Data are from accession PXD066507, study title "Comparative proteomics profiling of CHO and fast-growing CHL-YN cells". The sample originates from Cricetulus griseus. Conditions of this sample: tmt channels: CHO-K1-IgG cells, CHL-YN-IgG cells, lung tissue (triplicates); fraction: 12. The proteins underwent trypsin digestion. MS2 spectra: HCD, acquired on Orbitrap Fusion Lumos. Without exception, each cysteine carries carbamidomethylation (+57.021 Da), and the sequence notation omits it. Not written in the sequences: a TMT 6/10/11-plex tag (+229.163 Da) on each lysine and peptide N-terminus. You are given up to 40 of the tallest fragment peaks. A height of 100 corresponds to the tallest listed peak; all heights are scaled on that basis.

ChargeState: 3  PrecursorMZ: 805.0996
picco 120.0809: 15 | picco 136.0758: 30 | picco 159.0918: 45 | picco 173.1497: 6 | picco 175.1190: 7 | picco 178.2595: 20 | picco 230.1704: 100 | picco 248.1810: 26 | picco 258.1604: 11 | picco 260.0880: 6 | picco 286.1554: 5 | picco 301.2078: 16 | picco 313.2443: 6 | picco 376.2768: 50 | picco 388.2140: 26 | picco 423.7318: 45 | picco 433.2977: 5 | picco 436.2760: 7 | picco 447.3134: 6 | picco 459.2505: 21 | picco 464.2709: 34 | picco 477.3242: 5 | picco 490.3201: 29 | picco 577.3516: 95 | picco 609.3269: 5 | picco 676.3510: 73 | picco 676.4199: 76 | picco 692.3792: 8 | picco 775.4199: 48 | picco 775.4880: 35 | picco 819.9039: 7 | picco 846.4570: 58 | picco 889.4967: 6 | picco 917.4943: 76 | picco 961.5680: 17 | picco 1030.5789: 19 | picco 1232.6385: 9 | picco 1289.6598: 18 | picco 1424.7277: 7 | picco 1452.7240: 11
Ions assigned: y1 376.2768, y2 490.3201, y3 577.3516, y4 676.4199, y5 775.4880, y6 961.5680, b1 301.2078, b2 464.2709, b4 676.3510, b5 775.4199, b6 846.4570, b7 917.4943, b8 1030.5789, b10 1232.6385, b11 1289.6598, b12 1452.7240, a2 436.2760, a7 889.4967, a12 1424.7277, int WV-CO 258.1604, int SDG 260.0880, int WV 286.1554, Imm-Y 136.0758, Imm-W 159.0918, cleaved tag 230.1704
Suggested sequence: AYPDVAALSDGYWVVSNK
Conf.: 0.99
Theoretical neutral mass: 2412.2731 Da
Share of listed intensity explained: 81%
Bonds covered: 15 of 17
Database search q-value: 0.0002
Neutral mass: 2412.277 Da